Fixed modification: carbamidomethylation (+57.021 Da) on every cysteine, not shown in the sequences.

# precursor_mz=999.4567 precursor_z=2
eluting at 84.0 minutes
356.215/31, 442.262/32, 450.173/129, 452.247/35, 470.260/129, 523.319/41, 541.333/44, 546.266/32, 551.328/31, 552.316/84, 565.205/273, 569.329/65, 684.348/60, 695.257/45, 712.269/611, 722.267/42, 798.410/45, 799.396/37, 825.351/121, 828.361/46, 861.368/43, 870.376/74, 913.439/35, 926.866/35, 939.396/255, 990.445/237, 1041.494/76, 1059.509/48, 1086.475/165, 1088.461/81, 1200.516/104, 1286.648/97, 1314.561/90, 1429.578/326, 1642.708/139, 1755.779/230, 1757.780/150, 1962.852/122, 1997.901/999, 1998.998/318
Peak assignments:
356.215 → b3
450.173 → y3
452.247 → b4-H2O
470.260 → b4
541.333 → a5
551.328 → b5-H2O
565.205 → y4
569.329 → b5
684.348 → b6
695.257 → y5-NH3
712.269 → y5
798.410 → b7
825.351 → y6
939.396 → y7
990.445 → precursor-H2O++
1041.494 → b9-H2O
1059.509 → b9
1086.475 → y8
1200.516 → y9
1286.648 → b11
1314.561 → y10
1429.578 → y11
1642.708 → y13
1755.779 → y14
1997.901 → precursor
Ranking:
- ELLNVDNNFNIFDDCR, very strong
Modifications: only the fixed ones
Elemental formula: C85H128N24O30S
Calculated mass: 1996.8949 Da
Mass error: +2.0 ppm
Share of listed intensity explained: 79%
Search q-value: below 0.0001
Residues whose order the peaks leave open: E1-L2, D14-R16

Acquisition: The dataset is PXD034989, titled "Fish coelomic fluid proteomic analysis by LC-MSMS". Enzyme used for proteolysis: trypsin. Instrument for these spectra: timsTOF Pro.